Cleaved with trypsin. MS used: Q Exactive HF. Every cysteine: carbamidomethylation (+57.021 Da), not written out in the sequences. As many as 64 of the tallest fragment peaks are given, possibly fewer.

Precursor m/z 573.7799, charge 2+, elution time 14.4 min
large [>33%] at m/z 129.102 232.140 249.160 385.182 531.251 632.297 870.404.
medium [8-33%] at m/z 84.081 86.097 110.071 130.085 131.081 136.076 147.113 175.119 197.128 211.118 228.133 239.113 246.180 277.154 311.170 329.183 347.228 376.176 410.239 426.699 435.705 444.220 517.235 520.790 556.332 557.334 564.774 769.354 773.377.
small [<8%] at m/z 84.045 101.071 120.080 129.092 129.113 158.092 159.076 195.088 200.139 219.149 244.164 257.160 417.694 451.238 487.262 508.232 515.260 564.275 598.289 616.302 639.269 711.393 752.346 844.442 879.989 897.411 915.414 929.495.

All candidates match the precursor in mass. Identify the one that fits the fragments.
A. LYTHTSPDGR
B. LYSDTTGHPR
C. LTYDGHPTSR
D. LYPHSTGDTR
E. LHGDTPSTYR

Answer: A
For the b and y ions, the match counts are 14 for A, 5 for B, 4 for C, 6 for D and 2 for E.

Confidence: confident, 99%
Peak assignments: 175.119 (y1) | 232.140 (y2) | 444.220 (y4) | 531.251 (y5) | 632.297 (y6) | 769.354 (y7) | 385.182 (y7 2+) | 870.404 (y8) | 435.705 (y8 2+) | 517.235 (y9 2+) | 277.154 (b2) | 515.260 (b4) | 616.302 (b5) | 915.414 (b8) | 158.092 (y1-NH3) | 376.176 (y7-H2O 2+) | 426.699 (y8-H2O 2+) | 508.232 (y9-H2O 2+) | 598.289 (b5-H2O) | 897.411 (b8-H2O) | 249.160 (a2) | 487.262 (a4) | 564.774 (parent-H2O 2+) | 211.118 (int TH-CO) | 239.113 (int TH) | 86.097 (imm(L/I)) | 110.071 (imm(H)) | 129.113 (imm(R)) | 136.076 (imm(Y))